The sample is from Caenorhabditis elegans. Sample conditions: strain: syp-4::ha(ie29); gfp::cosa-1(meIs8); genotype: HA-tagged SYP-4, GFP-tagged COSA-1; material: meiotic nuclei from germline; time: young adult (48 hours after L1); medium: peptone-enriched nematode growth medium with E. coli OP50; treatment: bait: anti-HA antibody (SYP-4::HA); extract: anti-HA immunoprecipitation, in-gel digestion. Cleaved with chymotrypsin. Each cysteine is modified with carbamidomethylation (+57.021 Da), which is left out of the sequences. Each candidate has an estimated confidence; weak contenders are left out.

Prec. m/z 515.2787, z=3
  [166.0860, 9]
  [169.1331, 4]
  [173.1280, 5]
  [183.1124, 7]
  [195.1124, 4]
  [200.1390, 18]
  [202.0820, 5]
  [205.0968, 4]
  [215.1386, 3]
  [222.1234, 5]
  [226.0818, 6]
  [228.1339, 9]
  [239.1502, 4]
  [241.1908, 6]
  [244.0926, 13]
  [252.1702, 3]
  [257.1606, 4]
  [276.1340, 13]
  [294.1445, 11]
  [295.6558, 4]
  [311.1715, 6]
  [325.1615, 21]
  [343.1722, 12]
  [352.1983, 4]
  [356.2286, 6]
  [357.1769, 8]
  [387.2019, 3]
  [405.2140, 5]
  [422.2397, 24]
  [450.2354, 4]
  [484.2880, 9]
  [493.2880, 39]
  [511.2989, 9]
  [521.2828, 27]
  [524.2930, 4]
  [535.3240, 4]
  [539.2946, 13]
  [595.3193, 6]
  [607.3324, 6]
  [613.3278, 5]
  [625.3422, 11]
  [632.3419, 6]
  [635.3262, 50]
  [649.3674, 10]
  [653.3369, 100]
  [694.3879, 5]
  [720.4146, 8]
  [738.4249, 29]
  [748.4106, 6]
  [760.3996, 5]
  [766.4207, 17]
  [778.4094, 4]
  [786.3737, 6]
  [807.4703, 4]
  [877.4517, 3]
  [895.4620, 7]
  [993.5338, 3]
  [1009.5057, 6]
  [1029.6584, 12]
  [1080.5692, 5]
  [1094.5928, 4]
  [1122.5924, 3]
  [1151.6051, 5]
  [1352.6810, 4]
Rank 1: EGRPVNIENIKQF (high, 99%)
Mass error: -0.8 ppm; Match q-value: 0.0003; Source protein: Eukaryotic translation initiation factor 3 subunit B (eif-3.B, Q9XWI6); Location: 350-362; Protein's organism: Caenorhabditis elegans; Observed mass: 1542.814 Da; Residues whose order the peaks leave open: E1-R3, P4-V5
Interpreted peaks: 166.09 [y1]; 200.14 [internal NI-CO]; 226.08 [internal EN-H2O]; 228.13 [internal NI]; 244.09 [internal EN]; 257.16 [internal KQ]; 276.13 [y2-H2O]; 294.14 [y2]; 311.17 [internal PVN]; 325.16 [b3-H2O]; 343.17 [b3]; 356.23 [internal NIK]; 357.18 [internal NIE]; 405.21 [y3-NH3]; 422.24 [y3]; 484.29 [internal NIKQ]; 511.30 [a5]; 521.28 [b5-H2O]; 535.32 [y4]; 539.29 [b5]; 625.34 [a6]; 632.34 [y5-NH3]; 635.33 [b6-H2O]; 649.37 [y5]; 653.34 [b6]; 738.42 [a7]; 748.41 [b7-H2O]; 760.40 [y6-H2O]; 766.42 [b7]; 778.41 [y6]; 877.45 [b8-H2O]; 895.46 [b8]; 1009.51 [b9]; 1094.59 [a10]; 1122.59 [b10]